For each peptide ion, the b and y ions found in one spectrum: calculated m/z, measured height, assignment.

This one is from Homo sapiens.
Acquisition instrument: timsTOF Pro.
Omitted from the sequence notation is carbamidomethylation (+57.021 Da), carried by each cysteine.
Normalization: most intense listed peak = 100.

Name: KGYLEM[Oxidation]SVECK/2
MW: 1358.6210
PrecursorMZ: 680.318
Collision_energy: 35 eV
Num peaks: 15
307.143 100 y(2)
436.186 61 y(3)
462.271 80 b(4)
535.254 31 y(4)
591.314 22 b(5)
622.286 28 y(5)
769.322 48 y(6)
825.381 42 b(7)
898.365 47 y(7)
924.450 39 b(8)
1011.449 10 y(8)
1053.492 36 b(9)
1174.512 37 y(9)
1213.523 9 b(10)
1231.533 23 y(10)

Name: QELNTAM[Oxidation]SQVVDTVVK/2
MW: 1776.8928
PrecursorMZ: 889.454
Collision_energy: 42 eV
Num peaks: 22
246.181 56 y(2)
258.108 54 b(2)
345.250 24 y(3)
371.193 37 b(3)
446.297 100 y(4)
485.235 36 b(4)
561.324 87 y(5)
586.283 38 b(5)
657.320 19 b(6)
660.393 53 y(6)
759.461 59 y(7)
804.356 26 b(7)
887.520 17 y(8)
891.388 61 b(8)
974.552 26 y(9)
1019.446 17 b(9)
1118.515 20 b(10)
1121.587 17 y(10)
1192.624 18 y(11)
1217.583 8 b(11)
1293.672 43 y(12)
1407.715 8 y(13)

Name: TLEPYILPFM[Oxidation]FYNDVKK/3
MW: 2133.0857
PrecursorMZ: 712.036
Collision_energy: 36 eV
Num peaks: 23
215.139 37 b(2)
275.208 40 y(2)
344.182 86 b(3)
374.276 44 y(3)
457.243 55 y(7)^2
489.303 43 y(4)
603.346 52 y(5)
604.294 66 y(9)^2
604.298 32 b(5)
652.821 37 y(10)^2
709.363 23 y(11)^2
717.382 46 b(6)
765.905 78 y(12)^2
766.409 52 y(6)
830.466 48 b(7)
847.437 40 y(13)^2
895.963 57 y(14)^2
913.478 100 y(7)
927.519 8 b(8)
1060.513 8 y(8)
1207.582 21 y(9)
1304.634 39 y(10)
1417.718 9 y(11)

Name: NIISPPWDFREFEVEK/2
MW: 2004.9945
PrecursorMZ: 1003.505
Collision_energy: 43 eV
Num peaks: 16
228.134 54 b(2)
276.155 65 y(2)
341.218 22 b(3)
375.224 100 y(3)
428.250 33 b(4)
525.303 54 b(5)
622.356 70 b(6)
808.435 33 b(7)
923.462 38 b(8)
936.479 43 y(7)
1083.547 19 y(8)
1355.674 17 b(11)
1384.653 46 y(10)
1481.706 9 y(11)
1578.759 34 y(12)
1665.791 10 y(13)

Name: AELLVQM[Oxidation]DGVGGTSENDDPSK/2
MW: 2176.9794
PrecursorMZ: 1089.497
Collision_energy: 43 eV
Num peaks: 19
314.171 47 b(3)
427.255 100 b(4)
446.225 56 y(4)
526.324 95 b(5)
561.251 44 y(5)
654.382 58 b(6)
675.294 13 y(6)
801.417 40 b(7)
804.337 34 y(7)
891.369 63 y(8)
916.444 49 b(8)
973.466 47 b(9)
992.417 34 y(9)
1049.438 55 y(10)
1072.534 11 b(10)
1106.460 11 y(11)
1262.550 74 y(13)
1377.576 38 y(14)
1652.670 49 y(16)

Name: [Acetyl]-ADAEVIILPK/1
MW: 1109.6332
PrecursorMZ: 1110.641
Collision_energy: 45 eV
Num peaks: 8
300.119 100 b(3)
357.250 8 y(3)
429.162 44 b(4)
528.230 42 b(5)
583.418 28 y(5)
641.314 37 b(6)
754.398 28 b(7)
882.566 15 y(8)